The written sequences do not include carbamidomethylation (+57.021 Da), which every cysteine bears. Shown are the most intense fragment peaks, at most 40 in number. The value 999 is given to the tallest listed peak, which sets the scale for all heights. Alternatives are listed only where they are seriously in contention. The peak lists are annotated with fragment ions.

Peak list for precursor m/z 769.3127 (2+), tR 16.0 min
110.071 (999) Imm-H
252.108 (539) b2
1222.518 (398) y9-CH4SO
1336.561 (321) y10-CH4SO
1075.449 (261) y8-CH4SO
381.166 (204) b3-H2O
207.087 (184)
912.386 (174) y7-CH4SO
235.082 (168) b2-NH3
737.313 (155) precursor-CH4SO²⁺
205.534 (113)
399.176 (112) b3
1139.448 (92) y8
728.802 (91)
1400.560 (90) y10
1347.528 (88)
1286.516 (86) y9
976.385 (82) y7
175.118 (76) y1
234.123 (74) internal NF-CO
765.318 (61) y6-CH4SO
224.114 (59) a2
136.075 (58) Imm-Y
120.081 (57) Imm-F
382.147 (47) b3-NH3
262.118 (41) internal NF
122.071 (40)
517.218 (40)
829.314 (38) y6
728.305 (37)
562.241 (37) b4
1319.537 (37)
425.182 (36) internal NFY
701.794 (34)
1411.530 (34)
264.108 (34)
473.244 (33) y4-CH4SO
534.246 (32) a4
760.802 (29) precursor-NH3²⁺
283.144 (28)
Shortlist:
* HNFYFM(+31.99)EM(+15.99)NTR: 0.90
Precursor error: -1.1 ppm; Intensity explained: 85%; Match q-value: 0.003

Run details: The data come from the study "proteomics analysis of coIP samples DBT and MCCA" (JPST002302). The sample derives from Mus musculus. Recorded for this sample: treatment: anti-MCCA antibody pull-down. enzyme=trypsin. For these measurements the instrument was Q Exactive and fragmentation was done by HCD.